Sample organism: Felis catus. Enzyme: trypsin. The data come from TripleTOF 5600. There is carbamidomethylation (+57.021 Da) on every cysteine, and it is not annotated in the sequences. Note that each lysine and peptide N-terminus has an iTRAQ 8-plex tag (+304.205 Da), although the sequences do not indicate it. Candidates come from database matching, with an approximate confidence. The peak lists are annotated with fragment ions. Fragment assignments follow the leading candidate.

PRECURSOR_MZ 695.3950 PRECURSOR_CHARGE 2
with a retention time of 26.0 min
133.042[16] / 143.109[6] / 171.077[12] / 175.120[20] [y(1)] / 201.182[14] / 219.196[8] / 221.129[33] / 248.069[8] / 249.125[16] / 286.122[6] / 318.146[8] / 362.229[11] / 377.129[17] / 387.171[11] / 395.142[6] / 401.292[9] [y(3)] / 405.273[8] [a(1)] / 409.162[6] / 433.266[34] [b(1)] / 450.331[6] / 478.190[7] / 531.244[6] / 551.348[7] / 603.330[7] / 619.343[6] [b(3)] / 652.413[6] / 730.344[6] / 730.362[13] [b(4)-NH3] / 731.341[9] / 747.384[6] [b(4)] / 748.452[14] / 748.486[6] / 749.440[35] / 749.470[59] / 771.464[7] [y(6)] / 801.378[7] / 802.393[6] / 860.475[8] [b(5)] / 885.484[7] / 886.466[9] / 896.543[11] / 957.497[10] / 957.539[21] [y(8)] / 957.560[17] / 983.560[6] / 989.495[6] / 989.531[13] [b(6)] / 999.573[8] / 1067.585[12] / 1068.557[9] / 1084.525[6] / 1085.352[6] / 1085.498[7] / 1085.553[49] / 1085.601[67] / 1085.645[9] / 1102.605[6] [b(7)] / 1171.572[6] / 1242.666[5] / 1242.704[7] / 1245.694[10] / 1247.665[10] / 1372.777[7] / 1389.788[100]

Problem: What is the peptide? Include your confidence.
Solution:
1. QGEQIEIIR (very strong)